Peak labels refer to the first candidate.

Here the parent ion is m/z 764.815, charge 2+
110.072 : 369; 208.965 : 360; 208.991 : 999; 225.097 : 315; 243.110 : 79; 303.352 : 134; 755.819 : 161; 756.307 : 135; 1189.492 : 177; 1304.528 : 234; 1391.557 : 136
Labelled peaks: none made
Leading candidate: no peptide assigned
Measured neutral mass: 1527.615 Da

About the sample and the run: The sample was obtained from Plasmodium berghei anka. Experimental condition: strain: ANKA; extract: immunoprecipitation (on-bead digest). Acquired on Q Exactive HF.